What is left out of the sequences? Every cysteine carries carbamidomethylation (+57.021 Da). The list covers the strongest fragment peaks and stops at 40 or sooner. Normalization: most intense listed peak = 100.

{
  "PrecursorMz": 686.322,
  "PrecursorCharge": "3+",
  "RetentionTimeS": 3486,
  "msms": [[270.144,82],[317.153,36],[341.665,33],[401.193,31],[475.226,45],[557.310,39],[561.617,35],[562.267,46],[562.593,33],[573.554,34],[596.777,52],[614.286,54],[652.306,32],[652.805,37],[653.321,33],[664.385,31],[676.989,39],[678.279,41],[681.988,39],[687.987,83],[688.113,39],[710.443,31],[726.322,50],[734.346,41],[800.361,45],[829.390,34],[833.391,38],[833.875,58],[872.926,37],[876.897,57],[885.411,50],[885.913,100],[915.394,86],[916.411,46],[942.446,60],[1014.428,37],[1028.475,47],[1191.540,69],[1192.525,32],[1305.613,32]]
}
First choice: SSLSQSYLYIDWTDNHK
Match probability: 99%
PTMs: none
Formula: C92H133N23O31
Calculated monoisotopic mass: 2055.9538 Da
Cleavages seen: 7 of 16
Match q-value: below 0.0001
Taxon: Homo sapiens
Measured neutral mass: 2055.944 Da
Residues whose order the peaks leave open: S1-L3, S4-S6, Y7-L8, T13-K17
Ion assignments: 270.14 [b3-H2O], 614.29 [y5], 734.35 [y11++], 800.36 [y6], 876.90 [y14-NH3++], 885.41 [y14++], 885.91 [y14++ 13C], 915.39 [y7], 1028.48 [y8], 1191.54 [y9]

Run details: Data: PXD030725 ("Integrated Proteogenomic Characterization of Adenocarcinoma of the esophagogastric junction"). Sample from Homo sapiens. Sample conditions: material: esophagogastric junction tissue. Protein digestion was performed with trypsin. Mass spectrometer: autoflex.